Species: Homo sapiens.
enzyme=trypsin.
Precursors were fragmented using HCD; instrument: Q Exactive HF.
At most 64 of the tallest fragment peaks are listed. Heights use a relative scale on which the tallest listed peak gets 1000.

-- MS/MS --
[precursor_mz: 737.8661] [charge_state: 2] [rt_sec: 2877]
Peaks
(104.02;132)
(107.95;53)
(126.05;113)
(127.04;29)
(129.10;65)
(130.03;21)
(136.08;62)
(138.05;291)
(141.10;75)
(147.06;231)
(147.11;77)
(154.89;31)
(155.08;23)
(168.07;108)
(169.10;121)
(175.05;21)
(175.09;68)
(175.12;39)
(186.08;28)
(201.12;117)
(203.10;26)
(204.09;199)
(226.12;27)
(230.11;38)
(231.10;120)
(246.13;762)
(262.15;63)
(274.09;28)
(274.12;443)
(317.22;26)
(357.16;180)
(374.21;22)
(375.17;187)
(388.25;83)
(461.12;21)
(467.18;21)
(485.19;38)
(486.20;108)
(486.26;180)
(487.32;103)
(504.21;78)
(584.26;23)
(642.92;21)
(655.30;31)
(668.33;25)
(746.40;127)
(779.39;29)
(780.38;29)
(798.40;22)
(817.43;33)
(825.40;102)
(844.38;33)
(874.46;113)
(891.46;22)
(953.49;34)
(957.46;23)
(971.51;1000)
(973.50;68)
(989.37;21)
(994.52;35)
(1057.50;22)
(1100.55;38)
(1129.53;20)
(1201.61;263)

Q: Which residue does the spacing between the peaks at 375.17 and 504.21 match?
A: The separation is 129.04, consistent with glutamate (E) at residue mass 129.04.

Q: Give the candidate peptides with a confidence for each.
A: C(pam)VTEPGAGSDVAGIK (confident)

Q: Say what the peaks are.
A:
* 129.10 = y1-18
* 147.06 = a1
* 147.11 = y1
* 155.08 = int PG
* 201.12 = int VT
* 203.10 = int TE-28
* 226.12 = int PGA
* 231.10 = int TE
* 246.13 = a2
* 274.12 = b2
* 317.22 = y3
* 357.16 = b3-18
* 375.17 = b3
* 388.25 = y4
* 486.20 = b4-18
* 486.26 = y11(2+)
* 487.32 = y5
* 504.21 = b4
* 746.40 = y8
* 817.43 = y9
* 874.46 = y10
* 953.49 = y11-18
* 971.51 = y11
* 1100.55 = y12
* 1201.61 = y13

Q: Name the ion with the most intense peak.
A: The m/z 971.51 peak is y11, meaning the last 11 residues (PGAGSDVAGIK), charge 1+.

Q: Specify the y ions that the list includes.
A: y1, y3, y4, y5, y8, y9, y10, y11, y12 and y13.

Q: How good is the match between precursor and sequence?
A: theoretical_mz=737.8639; error=+2.9 ppm.